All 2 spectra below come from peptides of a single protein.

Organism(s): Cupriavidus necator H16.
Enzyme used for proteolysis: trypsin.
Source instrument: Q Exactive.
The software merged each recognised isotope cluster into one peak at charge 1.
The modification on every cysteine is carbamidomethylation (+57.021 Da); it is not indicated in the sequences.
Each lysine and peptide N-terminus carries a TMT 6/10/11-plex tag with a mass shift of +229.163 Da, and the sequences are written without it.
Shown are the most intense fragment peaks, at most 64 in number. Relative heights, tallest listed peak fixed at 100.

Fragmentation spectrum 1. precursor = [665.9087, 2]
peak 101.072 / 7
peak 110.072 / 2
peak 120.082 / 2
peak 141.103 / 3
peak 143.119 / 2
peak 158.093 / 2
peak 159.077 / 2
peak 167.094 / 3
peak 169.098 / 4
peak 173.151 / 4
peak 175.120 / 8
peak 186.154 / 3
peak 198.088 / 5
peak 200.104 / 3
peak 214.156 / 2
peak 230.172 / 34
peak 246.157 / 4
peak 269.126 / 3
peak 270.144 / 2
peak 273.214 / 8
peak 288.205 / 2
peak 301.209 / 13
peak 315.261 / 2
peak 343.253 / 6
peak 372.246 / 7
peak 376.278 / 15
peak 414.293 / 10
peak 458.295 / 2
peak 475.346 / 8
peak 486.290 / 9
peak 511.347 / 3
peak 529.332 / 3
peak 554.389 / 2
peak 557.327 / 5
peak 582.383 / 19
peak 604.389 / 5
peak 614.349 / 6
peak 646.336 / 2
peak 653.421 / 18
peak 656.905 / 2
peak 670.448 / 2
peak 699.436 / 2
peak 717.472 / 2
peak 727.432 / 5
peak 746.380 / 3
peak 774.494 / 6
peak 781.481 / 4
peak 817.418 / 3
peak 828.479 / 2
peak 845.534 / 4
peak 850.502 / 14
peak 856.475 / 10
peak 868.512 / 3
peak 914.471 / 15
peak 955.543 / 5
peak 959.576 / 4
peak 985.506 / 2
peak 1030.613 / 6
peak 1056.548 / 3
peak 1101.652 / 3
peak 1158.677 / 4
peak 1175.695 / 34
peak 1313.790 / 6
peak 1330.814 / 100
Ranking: {"AANAGLQ(deam)VK": "99%"}
What each peak is:
230.17: cleaved tag
273.21: a1
301.21: b1
372.25: b2
376.28: y1
458.30: a3
475.35: y2
486.29: b3
529.33: a4
557.33: b4
604.39: y3
614.35: b5
656.91: p-H2O(2+)
699.44: a6
717.47: y4
727.43: b6
774.49: y5
828.48: a7
845.53: y6
856.48: b7
955.54: b8
959.58: y7
1030.61: y8
1330.81: p

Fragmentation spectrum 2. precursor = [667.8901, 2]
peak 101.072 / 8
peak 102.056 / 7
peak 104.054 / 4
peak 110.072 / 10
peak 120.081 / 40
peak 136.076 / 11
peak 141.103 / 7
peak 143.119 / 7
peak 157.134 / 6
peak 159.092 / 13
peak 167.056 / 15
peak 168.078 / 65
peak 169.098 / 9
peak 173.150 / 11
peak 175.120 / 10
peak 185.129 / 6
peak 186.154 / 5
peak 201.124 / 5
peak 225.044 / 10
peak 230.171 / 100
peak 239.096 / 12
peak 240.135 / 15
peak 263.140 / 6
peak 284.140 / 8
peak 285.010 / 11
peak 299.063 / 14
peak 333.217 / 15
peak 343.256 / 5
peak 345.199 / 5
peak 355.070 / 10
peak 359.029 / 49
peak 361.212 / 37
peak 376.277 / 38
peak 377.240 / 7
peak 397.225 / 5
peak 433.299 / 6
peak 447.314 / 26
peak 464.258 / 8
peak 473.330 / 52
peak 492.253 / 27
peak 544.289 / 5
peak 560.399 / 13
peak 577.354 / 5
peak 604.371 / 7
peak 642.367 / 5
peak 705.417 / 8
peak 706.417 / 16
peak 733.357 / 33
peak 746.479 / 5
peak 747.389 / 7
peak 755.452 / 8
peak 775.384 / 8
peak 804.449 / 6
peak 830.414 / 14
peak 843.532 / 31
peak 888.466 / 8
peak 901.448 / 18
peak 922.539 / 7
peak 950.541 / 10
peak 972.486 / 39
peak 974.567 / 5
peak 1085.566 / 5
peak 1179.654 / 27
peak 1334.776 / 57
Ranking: {"MMPWIAK": "99%"}
What each peak is:
104.05: immonium M
159.09: immonium W
230.17: cleaved tag
333.22: a1
361.21: b1
376.28: y1
397.23: int(PWI)
447.31: y2
464.26: a2
492.25: b2
560.40: y3
746.48: y4
747.39: a4
775.38: b4
843.53: y5
888.47: b5
974.57: y6
1334.78: p

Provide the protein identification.
Ketol-acid reductoisomerase (NADP(+)) (ilvC, Q0KCU2).

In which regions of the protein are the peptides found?
AANAGLQVK (56-64), MMPWIAK (323-329).

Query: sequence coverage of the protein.
Sequence coverage is 5% (16 of 338 residues).